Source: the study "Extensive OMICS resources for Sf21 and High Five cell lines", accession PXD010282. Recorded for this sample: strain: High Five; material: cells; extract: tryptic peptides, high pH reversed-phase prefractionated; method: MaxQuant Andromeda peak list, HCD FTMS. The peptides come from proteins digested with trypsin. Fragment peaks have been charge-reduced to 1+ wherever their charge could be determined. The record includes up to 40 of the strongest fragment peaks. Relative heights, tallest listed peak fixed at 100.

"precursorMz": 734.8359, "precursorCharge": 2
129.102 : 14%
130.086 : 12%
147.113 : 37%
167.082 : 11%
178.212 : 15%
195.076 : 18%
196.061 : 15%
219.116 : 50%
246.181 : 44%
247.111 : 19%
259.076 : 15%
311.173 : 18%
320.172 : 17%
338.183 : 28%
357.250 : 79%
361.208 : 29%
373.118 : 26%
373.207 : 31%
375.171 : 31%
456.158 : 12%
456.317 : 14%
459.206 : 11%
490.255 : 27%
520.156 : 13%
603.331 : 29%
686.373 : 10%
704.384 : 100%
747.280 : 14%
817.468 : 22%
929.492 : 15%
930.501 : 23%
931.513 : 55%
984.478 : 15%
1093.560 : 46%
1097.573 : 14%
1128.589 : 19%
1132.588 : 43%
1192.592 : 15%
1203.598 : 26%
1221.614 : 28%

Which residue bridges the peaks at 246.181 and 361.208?
The spacing comes out at 115.027. That corresponds to aspartate (D), residue mass 115.027.

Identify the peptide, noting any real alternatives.
EM(ox)NM(ox)NITLEDVK
Probability: 0.99
Other candidates: n/a

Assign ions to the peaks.
147.113 y1+ +K, 246.181 y2+ +V, 361.208 y3+ +D, 490.255 y4+ +E, 603.331 y5+ +L, 704.384 y6+ +T, 817.468 y7+ +I, 931.513 y8+ +N, 1192.592 y10+ +NM(ox), 129.102 y1-H2O+, 130.086 y1-NH3+, 686.373 y6-H2O+, 1128.589 y10-CH4SO+, 259.076 b2-H2O+, 373.118 b3-H2O+, 520.156 b4-H2O+, 747.280 b6-H2O+, 375.171 M(ox)NI internal, 459.206 TLED internal

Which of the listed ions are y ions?
y1, y2, y3, y4, y5, y6, y7, y8 and y10.

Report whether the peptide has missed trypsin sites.
The peptide contains none.

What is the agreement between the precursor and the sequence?
We calculate m/z 734.8365, so the error is -0.9 ppm.